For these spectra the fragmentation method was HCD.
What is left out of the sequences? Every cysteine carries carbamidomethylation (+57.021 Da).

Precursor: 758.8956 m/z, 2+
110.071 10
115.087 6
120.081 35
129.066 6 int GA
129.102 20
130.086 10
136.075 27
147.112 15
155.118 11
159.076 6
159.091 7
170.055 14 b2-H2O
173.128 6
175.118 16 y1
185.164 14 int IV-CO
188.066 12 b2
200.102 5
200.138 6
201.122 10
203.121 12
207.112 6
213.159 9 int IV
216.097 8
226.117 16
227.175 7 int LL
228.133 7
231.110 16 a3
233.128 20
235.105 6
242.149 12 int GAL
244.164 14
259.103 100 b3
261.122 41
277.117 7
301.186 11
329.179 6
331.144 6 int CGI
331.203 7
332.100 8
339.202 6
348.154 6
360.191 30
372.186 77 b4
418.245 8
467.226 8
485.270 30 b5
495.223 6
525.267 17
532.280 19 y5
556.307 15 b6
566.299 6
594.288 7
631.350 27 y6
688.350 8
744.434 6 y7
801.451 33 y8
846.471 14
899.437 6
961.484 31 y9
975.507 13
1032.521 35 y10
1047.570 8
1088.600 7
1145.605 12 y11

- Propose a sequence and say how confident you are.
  {"[+43.0058]-SGALLACGIVNSGVR": 0.99}

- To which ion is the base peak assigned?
  The peak at m/z 259.103 belongs to b3, i.e. the first 3 residues (SGA), charge 1+.

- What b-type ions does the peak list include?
  b2, b3, b4, b5 and b6.

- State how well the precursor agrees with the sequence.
  By calculation the m/z is 758.8987, which means an error of -4.0 ppm.